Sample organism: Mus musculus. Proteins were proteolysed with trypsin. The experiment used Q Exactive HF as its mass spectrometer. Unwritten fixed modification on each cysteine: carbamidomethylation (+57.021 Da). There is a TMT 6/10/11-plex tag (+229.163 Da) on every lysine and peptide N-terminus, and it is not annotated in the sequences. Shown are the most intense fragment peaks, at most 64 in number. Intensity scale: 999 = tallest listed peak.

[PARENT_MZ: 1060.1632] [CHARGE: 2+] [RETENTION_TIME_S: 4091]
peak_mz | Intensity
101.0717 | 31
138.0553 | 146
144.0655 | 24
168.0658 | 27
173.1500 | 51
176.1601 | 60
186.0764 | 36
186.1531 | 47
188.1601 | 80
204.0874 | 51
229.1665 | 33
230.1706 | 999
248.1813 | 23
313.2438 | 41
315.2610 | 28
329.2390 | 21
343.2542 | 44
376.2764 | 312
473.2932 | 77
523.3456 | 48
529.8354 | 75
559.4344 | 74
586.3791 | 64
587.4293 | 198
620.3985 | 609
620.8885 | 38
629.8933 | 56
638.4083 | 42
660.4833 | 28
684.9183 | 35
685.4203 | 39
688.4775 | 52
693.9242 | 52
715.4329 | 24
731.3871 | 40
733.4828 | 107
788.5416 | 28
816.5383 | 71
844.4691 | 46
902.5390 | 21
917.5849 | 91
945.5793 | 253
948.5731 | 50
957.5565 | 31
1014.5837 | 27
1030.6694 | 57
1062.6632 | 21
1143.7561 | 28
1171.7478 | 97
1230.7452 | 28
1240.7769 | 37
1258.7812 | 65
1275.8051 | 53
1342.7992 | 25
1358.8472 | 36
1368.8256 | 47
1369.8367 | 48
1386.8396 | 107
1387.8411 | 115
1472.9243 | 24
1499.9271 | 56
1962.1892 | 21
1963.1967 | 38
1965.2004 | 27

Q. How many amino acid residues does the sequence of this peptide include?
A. Peptide length = 12 residues.

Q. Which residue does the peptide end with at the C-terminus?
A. It is lysine (K).

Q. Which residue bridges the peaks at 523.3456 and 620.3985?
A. The distance between the peaks is 97.0529, which fits the residue mass of proline (P), 97.0528.

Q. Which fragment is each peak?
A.
376.2764: y(1) +K
523.3456: y(2) +F
620.3985: y(3) +P
733.4828: y(4) +L
948.5731: y(6) +SQ
587.4293: b(1) +K
688.4775: b(2) +T
816.5383: b(3) +Q
945.5793: b(4) +E
1171.7478: b(6) +IL
586.3791: b(6)^2+
1258.7812: b(7) +S
629.8933: b(7)^2+
1386.8396: b(8) +Q
693.9242: b(8)^2+
1499.9271: b(9) +L
1240.7769: b(7)-H2O
620.8885: b(7)-H2O^2+
1368.8256: b(8)-H2O
684.9183: b(8)-H2O^2+
559.4344: a(1)
660.4833: a(2)
788.5416: a(3)
917.5849: a(4)
1143.7561: a(6)
1358.8472: a(8)
101.0717: imm(Q)
230.1706: tag ion
685.4203: b(8)-H2O^2+ iso1
1369.8367: b(8)-H2O iso1
1387.8411: b(8) iso1

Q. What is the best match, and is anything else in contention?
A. KTQEILSQLPFK 99%

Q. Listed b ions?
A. b1, b2, b3, b4, b6, b7, b8 and b9.

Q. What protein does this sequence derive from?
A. Glutaredoxin-1 (Glrx, Q9QUH0), residues 28 to 39.